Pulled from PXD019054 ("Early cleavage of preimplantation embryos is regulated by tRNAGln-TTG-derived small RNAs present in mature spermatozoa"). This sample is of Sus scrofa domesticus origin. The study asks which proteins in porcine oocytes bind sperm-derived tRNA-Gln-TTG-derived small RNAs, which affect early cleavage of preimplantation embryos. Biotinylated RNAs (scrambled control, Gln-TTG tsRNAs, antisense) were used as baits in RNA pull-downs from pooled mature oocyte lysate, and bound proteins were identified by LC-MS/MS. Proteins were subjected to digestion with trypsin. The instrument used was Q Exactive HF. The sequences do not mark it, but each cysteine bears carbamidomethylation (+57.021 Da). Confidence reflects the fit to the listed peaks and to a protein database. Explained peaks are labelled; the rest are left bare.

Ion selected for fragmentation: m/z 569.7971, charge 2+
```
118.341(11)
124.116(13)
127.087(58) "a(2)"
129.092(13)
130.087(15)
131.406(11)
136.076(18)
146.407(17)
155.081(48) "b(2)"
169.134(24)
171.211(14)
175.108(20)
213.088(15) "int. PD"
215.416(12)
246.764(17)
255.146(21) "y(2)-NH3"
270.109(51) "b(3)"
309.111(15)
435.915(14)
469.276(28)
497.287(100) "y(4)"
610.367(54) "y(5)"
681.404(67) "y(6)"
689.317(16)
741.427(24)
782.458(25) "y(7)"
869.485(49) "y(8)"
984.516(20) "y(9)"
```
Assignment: GPDSTALPQPR - firm
Modified residues: none; Calculated mass: 1137.5778 Da; Bonds covered: 6 of 10; Neutral mass: 1137.580 Da; Order taken from the database: G1-P2, P8-R11